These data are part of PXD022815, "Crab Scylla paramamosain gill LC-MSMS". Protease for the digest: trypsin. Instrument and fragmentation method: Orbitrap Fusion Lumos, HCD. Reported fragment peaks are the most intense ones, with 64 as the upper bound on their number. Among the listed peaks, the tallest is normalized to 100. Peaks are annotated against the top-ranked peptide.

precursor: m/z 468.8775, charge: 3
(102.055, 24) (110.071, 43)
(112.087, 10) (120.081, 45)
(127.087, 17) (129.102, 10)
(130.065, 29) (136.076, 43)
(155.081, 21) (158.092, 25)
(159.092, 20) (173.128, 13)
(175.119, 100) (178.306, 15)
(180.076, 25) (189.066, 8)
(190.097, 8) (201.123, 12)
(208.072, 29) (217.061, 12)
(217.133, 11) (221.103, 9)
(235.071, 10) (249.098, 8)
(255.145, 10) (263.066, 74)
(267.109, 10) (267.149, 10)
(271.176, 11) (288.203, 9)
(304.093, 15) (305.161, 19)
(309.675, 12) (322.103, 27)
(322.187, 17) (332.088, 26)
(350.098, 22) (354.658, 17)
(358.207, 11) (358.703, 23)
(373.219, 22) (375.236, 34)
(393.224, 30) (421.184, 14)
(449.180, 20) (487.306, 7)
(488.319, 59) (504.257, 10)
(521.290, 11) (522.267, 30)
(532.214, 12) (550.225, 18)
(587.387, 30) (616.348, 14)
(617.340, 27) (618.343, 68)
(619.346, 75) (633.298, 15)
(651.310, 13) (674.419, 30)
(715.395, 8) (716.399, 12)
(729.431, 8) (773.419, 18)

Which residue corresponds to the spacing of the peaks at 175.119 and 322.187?
Between the peaks lies a gap of 147.068, matching phenylalanine (F), for which the residue mass is 147.068.

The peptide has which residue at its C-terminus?
R, that is, arginine.

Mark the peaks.
y1 175.119
imm(F) 120.081
imm(H) 110.071
y4 522.267
y3 393.224
y1-NH3 158.092
a1 102.055
b4-H2O 449.180
imm(W) 159.092
y2-NH3 305.161
b5-H2O 550.225
y2 322.187
y5-H2O 633.298
y5 651.310
y4-H2O 504.257
imm(R-NH3) 112.087

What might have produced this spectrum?
1. EAEHTWEEAFR (prob. 99%)

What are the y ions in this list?
y1, y2, y3, y4 and y5.